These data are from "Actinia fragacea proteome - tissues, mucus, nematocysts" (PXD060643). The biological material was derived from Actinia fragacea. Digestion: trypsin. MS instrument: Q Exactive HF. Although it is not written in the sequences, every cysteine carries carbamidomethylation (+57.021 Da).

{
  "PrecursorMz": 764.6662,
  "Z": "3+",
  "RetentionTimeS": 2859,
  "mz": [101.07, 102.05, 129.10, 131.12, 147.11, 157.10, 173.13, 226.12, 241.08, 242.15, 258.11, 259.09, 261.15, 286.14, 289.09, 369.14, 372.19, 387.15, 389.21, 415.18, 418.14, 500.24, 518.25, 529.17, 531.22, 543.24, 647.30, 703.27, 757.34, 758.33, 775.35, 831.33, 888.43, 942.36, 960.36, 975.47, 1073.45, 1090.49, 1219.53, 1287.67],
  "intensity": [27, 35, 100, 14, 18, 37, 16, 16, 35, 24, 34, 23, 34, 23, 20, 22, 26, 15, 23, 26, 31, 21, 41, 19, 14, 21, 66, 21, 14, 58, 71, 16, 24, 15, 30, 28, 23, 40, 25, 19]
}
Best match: GVEEQCQELEDSLQEEQNK
How sure: 99%
Next best: none
Share of listed intensity explained: 93%; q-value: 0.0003; From protein: Myosin heavy chain, striated muscle-like isoform X1 (LOC116299520, A0A6P8IE54); Order not shown by the fragments: G1-V2
Fragment assignments: Imm-Q 101.07; Imm-E 102.05; a2 129.10; y1 147.11; b2 157.10; int EE-H2O 241.08; int LQ 242.15; int EQ 258.11; int EE 259.09; y2 261.15; b3 286.14; int QC 289.09; int EEQ-H2O 369.14; y3-NH3 372.19; int EEQ 387.15; y3 389.21; b4 415.18; int EQC 418.14; y4-H2O 500.24; y4 518.25; int CQEL 531.22; b5 543.24; y5 647.30; b6 703.27; y6-H2O 757.34; y6-NH3 758.33; y6 775.35; b7 831.33; y7 888.43; b8-H2O 942.36; b8 960.36; y8 975.47; b9 1073.45; y9 1090.49; y10 1219.53